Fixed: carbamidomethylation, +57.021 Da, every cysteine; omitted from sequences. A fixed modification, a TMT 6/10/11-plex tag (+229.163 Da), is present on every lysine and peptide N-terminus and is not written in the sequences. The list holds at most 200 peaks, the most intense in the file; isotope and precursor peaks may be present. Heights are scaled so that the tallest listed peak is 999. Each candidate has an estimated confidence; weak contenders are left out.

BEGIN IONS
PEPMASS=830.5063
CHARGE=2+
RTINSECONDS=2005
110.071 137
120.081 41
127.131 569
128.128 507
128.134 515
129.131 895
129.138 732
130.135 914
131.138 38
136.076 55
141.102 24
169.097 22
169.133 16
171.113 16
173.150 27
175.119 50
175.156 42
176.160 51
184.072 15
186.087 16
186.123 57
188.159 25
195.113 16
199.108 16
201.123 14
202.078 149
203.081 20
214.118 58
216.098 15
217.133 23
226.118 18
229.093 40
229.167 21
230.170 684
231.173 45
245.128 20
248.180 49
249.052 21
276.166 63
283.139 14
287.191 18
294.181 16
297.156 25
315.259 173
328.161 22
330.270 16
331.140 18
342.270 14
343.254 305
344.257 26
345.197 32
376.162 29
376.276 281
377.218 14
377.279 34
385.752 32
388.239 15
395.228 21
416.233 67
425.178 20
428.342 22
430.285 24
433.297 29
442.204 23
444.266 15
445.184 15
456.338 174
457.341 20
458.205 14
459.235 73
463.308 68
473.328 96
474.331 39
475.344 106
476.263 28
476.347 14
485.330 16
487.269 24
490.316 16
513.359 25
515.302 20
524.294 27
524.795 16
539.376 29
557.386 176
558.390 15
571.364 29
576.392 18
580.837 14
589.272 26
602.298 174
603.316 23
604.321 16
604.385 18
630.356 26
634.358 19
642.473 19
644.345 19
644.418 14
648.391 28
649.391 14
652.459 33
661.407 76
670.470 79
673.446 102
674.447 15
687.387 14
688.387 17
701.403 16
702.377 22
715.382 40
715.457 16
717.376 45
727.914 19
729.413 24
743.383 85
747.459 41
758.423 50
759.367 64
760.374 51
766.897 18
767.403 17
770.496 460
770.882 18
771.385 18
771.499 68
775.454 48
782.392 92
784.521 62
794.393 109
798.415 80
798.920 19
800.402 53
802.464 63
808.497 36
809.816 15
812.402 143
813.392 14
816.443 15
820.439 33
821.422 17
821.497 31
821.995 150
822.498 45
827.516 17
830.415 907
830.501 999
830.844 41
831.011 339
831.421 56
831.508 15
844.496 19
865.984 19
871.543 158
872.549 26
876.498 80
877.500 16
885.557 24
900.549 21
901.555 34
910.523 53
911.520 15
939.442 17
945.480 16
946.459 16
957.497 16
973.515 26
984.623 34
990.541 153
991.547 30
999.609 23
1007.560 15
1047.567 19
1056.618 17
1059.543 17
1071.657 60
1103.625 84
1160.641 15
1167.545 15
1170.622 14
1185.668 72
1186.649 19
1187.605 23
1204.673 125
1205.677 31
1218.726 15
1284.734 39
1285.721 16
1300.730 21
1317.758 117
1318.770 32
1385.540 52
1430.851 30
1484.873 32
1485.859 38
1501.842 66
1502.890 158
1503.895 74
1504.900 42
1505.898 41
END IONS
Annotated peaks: 376.276: y1 +K, 475.344: y2 +V, 604.385: y3 +E, 661.407: y4 +G, 775.454: y5 +N, 876.498: y6 +T, 990.541: y7 +N, 1103.625: y8 +I, 1204.673: y9 +T, 1317.758: y10 +L, 343.254: b1 +I, 456.338: b2 +L, 557.386: b3 +T, 670.470: b4 +I, 885.557: b6 +NT, 999.609: b7 +N, 1056.618: b8 +G, 1185.668: b9 +E, 1284.734: b10 +V, 758.423: y5-NH3, 973.515: y7-NH3, 1300.730: y10-NH3, 539.376: b3-H2O, 652.459: b4-H2O, 315.259: a1, 428.342: a2, 642.473: a4, 821.497: prec-H2O²⁺, 821.995: prec-NH3²⁺, 830.501: prec²⁺, 230.170: cleaved tag, 127.131: tag reporter, 128.128: tag reporter, 128.134: tag reporter, 129.131: tag reporter, 129.138: tag reporter, 130.135: tag reporter, 131.138: tag reporter, 231.173: cleaved tag isotope, 344.257: b1 isotope, 377.279: y1 isotope, 457.341: b2 isotope, 476.347: y2 isotope, 558.390: b3 isotope, 822.498: prec-NH3²⁺ isotope, 877.500: y6 isotope, 991.547: y7 isotope, 1205.677: y9 isotope, 1318.770: y10 isotope
ID: ILTINTNGEVK
Certainty: 0.99
Chemical formula: C68[13C]8H132N16[15N]2O22
Mass error: +0.5 ppm
Explained intensity: 55%
Cleavages seen: 10 of 10
Observed mass: 1658.998 Da

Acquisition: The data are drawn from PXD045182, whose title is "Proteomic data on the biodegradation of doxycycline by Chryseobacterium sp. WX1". Source organism: Chryseobacterium sp. P567. Sample details: strain: WX1; material: cells; time: 24 h; medium: doxycycline degradation medium. The proteins had been digested by trypsin. MS2 spectra: HCD, acquired on Orbitrap Exploris 480.